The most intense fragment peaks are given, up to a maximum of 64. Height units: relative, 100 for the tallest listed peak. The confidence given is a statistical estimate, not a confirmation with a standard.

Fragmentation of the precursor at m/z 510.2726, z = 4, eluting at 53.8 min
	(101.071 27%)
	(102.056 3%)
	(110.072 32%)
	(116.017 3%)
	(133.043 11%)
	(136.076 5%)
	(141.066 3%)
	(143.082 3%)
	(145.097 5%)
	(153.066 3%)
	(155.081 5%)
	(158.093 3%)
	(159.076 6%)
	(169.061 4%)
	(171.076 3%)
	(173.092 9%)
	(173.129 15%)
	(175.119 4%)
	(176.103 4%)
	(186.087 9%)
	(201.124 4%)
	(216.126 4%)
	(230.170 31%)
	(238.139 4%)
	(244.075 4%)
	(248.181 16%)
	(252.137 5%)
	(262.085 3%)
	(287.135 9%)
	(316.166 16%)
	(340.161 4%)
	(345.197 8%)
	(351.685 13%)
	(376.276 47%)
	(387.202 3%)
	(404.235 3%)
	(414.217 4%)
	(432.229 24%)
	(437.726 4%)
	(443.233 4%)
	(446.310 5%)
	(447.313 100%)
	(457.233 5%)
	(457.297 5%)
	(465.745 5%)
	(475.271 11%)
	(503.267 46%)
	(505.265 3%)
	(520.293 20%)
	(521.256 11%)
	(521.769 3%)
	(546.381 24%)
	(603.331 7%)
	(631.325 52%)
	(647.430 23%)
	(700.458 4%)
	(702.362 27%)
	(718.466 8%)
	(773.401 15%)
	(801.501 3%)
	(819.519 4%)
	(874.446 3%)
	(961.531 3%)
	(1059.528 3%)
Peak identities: 376.276 y1 +K[TMT6plex], 447.313 y2 +A, 546.381 y3 +V, 647.430 y4 +T, 718.466 y5 +A, 819.519 y6 +T, 345.197 b1 +[TMT6plex]-D, 432.229 b2 +S, 503.267 b3 +A, 631.325 b4 +Q, 702.362 b5 +A, 773.401 b6 +A, 874.446 b7 +T, 1059.528 b9 +GQ, 700.458 y5-H2O, 801.501 y6-H2O, 961.531 y7-H2O, 414.217 b2-H2O, 404.235 a2, 475.271 a3, 603.331 a4, 141.066 SA-H2O internal, 143.082 AA internal, 145.097 AT-CO internal, 155.081 AT-H2O internal, 158.093 GQ-CO internal, 159.076 SA internal, 173.092 AT internal, 173.129 TV-CO internal, 186.087 GQ internal, 201.124 TV internal, 244.075 C[Carbamidomethyl]T-H2O internal, 262.085 C[Carbamidomethyl]T internal, 287.135 SAQ internal, 101.071 immonium Q, 133.043 immonium C(cam), 230.170 cleaved tag
Likeliest peptide: [TMT6plex]-DSAQAATGQC[Carbamidomethyl]TATVAK[TMT6plex] (0.99)
Error: +2.3 ppm
Precursor neutral mass: 2037.061 Da

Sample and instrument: Sample from Bos taurus. BCA protein assay; 35 µg protein reduced (DTT), alkylated (IAA), acetone-precipitated, trypsin-digested; TMT sixplex labelling with pooled internal standard; DDA LC-MS/MS on Q Exactive. Sample conditions: material: serum. Digestion enzyme: trypsin. Spectra were acquired on Q Exactive.